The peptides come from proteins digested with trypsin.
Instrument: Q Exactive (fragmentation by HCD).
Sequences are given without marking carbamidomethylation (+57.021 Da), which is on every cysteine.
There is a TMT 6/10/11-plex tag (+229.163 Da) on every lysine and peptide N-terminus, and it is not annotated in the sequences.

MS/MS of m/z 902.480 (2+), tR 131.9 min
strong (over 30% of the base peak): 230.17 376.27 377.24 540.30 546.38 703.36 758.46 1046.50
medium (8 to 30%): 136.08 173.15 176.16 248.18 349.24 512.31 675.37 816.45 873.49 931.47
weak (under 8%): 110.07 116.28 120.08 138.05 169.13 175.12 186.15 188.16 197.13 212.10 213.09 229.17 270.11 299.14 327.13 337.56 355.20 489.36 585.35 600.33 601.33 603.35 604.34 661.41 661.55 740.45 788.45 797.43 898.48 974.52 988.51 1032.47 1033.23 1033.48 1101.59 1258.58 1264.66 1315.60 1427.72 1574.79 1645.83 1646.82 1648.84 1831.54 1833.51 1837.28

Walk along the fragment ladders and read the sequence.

The precursor sits at m/z 902.480 with charge 2+, so the neutral mass is 1802.945 Da.

y ladder, starting at 19.018 for water plus a proton, read from the C-terminus:
y1 376.27: +357.25 = K(+229.16)
y2 489.36: +113.09 = L/I
y3 546.38: +57.02 = G
y4 661.41: +115.03 = D
y5 758.46: +97.05 = P
y6 873.49: +115.03 = D
y7 988.51: +115.02 = D
y8 1101.59: +113.08 = L/I
y9 1264.66: +163.07 = Y
y10 1427.72: +163.06 = Y
Interval from the last y ion to the full peptide (MH+): 376.23 = F with the terminal +229.16

We read the b series from the N-terminus, starting from a proton (1.007):
b1 377.24: +376.23 = F with the terminal +229.16
b2 540.30: +163.06 = Y
b3 703.36: +163.06 = Y
b4 816.45: +113.09 = L/I
b5 931.47: +115.02 = D
b6 1046.50: +115.03 = D
b8 1258.58: +212.08 = maybe D + P; order not shown
b9 1315.60: +57.02 = G
From the final b ion to the full peptide (MH+, water subtracted): 470.34 = maybe K(+229.16) + L/I; order not shown

Calculated mass 1802.950 Da; matched peptide FYYIDDPDGLK. Telling L from I takes more than these masses.

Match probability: 99%
Explained peaks: 376.27 -> y1, 489.36 -> y2, 546.38 -> y3, 661.41 -> y4, 758.46 -> y5, 873.49 -> y6, 988.51 -> y7, 1101.59 -> y8, 1264.66 -> y9, 1427.72 -> y10, 377.24 -> b1, 540.30 -> b2, 703.36 -> b3, 816.45 -> b4, 931.47 -> b5, 1046.50 -> b6, 1258.58 -> b8, 1315.60 -> b9, 740.45 -> y5-H2O, 349.24 -> a1, 512.31 -> a2, 675.37 -> a3, 788.45 -> a4, 213.09 -> int(DP), 270.11 -> int(PDG), 299.14 -> int(YY-CO), 327.13 -> int(YY), 120.08 -> immonium F, 136.08 -> immonium Y, 230.17 -> whole tag